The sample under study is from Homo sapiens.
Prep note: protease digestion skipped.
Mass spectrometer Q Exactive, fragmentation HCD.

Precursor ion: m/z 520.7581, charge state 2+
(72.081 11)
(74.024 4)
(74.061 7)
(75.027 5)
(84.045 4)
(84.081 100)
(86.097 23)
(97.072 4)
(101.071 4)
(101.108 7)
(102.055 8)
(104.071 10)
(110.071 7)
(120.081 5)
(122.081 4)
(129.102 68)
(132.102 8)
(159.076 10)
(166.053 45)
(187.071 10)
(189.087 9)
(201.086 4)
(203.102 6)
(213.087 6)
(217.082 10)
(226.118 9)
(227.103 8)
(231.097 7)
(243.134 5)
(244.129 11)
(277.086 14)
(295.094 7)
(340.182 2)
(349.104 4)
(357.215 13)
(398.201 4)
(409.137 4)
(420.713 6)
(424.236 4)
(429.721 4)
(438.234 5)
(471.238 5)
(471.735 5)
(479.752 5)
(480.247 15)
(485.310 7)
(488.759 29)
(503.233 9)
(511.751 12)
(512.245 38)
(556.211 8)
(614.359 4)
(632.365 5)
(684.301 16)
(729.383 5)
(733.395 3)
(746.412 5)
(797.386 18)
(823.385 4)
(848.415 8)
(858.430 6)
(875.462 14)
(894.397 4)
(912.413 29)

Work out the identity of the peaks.
166.05 = y1 +M[Oxidation] | 295.09 = y2 +E | 409.14 = y3 +N | 556.21 = y4 +F | 684.30 = y5 +K | 797.39 = y6 +I | 912.41 = y7 +D | 244.13 = b2 +KD | 357.22 = b3 +I | 485.31 = b4 +K | 632.37 = b5 +F | 746.41 = b6 +N | 875.46 = b7 +E | 438.23 = b7 2+ | 231.10 = y2-CH4SO | 277.09 = y2-H2O | 848.42 = y7-CH4SO | 894.40 = y7-H2O | 226.12 = b2-H2O | 227.10 = b2-NH3 | 340.18 = b3-NH3 | 614.36 = b5-H2O | 729.38 = b6-NH3 | 858.43 = b7-NH3 | 429.72 = b7-NH3 2+ | 101.11 = a1 | 488.76 = precursor-CH4SO 2+ | 511.75 = precursor-H2O 2+ | 512.25 = precursor-NH3 2+ | 84.05 = imm. E-H2O | 84.08 = imm. K-NH3 | 86.10 = imm. L/I | 102.06 = imm. E | 120.08 = imm. F

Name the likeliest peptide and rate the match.
KDIKFNEM[Oxidation]
Confidence in the match: 99%

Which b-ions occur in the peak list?
b2, b3, b4, b5, b6 and b7.